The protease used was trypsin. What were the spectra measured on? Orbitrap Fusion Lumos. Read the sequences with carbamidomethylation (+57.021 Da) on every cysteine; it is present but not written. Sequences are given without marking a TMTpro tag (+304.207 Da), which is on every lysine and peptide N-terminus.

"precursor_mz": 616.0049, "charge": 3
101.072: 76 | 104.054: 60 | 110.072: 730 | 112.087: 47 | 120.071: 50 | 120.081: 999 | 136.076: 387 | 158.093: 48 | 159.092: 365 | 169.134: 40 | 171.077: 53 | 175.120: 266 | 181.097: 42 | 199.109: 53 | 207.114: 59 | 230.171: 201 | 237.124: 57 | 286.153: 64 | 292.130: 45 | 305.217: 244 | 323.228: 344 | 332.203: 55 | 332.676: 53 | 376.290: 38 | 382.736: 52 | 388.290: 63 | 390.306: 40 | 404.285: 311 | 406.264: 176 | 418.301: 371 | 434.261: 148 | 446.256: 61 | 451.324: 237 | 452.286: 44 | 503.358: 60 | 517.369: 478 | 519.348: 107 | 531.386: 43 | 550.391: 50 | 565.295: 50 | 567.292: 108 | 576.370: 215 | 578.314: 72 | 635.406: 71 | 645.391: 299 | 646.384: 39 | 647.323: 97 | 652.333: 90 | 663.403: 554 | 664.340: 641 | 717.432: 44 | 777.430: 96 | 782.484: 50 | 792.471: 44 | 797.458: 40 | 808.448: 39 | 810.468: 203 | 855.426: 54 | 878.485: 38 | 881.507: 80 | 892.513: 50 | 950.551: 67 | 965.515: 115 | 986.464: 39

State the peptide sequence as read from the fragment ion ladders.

The precursor sits at m/z 616.0049 with charge 3+, so the neutral mass is 1844.993 Da.

y ladder, starting at 19.018 for water plus a proton, read from the C-terminus:
y1 175.120: +156.102 = R
y ion 567.292: +392.172 = an open gap
y ion 664.340: +97.048 = P
y ion 777.430: +113.090 = L/I
y ion 878.485: +101.055 = T
y ion 965.515: +87.030 = S
What is left from the last y ion to MH+: 880.49 = an open gap

b ladder as read from the N-terminus, with a proton (1.007) as the base:
b1 406.264: +405.257 = T with the terminal +304.21
b2 519.348: +113.084 = L/I
b3 576.370: +57.022 = G
b4 663.403: +87.033 = S
b5 810.468: +147.065 = F
b6 881.507: +71.039 = A

So far the sequence reads TLGSFASTLP(392.172 Da)R, with masses in place of the unread parts. L stands for leucine or isoleucine, which have the same mass.

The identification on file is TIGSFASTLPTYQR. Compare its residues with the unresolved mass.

392.172 Da is TYQ, whose residues add up to 392.170.
The peptide's calculated mass is 1844.996 Da.

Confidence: 90%
Fragment ions: imm F 120.08, y_5+ 664.34, b_4+ 663.40, imm Y 136.08, b_4-H2O+ 645.39, y_1+ 175.12, cleaved tag 305.22, b_3+ 576.37, b_5+ 810.47, b_1+ 406.26, y_8+ 965.52, y_4+ 567.29, b_2+ 519.35, y_5-NH3+ 647.32, y_6+ 777.43, b_6+ 881.51, imm Q 101.07, a_4+ 635.41, y_2-NH3+ 286.15, y_5++ 332.68, PT internal 199.11, y_1-NH3+ 158.09, imm R-NH3 112.09, YQ internal 292.13, PT-H2O internal 181.10, y_7+ 878.49